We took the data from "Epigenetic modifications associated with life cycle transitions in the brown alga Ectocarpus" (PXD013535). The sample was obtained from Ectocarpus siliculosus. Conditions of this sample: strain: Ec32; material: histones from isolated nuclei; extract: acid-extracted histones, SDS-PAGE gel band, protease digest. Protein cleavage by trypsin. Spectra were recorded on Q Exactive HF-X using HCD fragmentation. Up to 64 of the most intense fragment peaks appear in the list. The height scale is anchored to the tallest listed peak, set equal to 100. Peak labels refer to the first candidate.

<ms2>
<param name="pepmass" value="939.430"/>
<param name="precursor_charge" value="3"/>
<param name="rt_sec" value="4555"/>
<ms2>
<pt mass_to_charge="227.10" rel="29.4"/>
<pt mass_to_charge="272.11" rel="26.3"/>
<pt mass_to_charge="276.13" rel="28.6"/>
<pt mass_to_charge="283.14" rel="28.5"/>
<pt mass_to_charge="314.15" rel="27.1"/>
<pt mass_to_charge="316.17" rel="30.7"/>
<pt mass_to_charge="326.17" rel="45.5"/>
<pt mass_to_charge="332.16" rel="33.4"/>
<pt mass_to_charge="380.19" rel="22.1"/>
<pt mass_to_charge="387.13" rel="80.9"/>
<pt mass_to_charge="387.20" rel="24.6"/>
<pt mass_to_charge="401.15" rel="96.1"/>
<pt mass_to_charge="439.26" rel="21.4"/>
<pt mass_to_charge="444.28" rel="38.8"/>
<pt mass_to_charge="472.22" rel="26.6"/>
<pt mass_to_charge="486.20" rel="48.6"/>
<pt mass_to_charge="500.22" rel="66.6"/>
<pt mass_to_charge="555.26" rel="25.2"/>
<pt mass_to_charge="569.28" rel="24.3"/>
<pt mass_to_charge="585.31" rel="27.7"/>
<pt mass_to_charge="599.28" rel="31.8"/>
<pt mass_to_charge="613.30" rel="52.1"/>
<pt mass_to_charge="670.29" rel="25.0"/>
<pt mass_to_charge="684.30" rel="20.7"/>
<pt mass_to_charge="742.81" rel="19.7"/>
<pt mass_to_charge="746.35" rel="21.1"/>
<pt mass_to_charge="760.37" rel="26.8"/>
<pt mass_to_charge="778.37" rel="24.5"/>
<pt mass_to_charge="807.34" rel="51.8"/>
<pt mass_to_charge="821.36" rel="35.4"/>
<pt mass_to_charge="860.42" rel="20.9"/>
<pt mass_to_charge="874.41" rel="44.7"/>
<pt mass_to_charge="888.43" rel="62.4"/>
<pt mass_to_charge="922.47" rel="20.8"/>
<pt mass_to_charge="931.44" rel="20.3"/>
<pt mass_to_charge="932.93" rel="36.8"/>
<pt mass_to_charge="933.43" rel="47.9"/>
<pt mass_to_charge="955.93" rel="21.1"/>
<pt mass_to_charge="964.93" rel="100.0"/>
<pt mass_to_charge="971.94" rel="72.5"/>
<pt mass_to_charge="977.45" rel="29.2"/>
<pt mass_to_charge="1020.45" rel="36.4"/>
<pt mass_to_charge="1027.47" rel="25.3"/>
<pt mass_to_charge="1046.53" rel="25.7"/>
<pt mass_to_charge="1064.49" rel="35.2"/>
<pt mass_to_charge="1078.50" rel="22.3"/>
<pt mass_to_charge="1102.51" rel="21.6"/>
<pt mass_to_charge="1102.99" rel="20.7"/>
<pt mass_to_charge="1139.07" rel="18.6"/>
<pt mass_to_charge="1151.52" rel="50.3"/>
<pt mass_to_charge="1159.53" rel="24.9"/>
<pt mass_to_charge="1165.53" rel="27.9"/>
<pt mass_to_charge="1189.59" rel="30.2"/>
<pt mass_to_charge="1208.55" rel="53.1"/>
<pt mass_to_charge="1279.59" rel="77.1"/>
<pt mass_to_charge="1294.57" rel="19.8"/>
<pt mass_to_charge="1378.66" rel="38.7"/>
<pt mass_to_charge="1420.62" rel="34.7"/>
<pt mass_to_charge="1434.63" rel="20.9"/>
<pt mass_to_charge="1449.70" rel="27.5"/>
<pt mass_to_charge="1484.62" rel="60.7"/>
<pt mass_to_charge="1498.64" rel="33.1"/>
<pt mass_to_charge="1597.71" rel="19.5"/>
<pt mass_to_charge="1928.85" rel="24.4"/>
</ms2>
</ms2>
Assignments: y4+ at 555.26, y5+ +D at 670.29, y6+ +H at 807.34, y8+ +GI at 977.45, y9+ +S at 1064.49, y10+ +S at 1151.52, y13+ +GM[+15.9949]E at 1484.62, y13++ at 742.81, y14+ +I at 1597.71, y17+ +PSF at 1928.85, y17++ at 964.93, y21++ at 1208.55, b2+ +C[+71.0371]P at 272.11, b3+ +E at 401.15, b4+ +V at 500.22, b5+ +L at 613.30, b6+ +F at 760.37, b7+ +Q at 888.43, y13-CH4SO+ at 1420.62, y17-CH4SO++ at 932.93, y17-H2O++ at 955.93, y18-NH3++ at 1020.45, a4+ at 472.22, a5+ at 585.31, precursor-H2O+++ at 933.43, int(PE) at 227.10, int(FQ) at 276.13, int(PSF-H2O) at 314.15, int(PEV) at 326.17, int(PSF) at 332.16, int(PEVL) at 439.26
Suggested sequence: C[+71.0371]PEVLFQPSFIGM[+15.9949]ESSGIHDC[+57.0215]TFK
Reliability: fair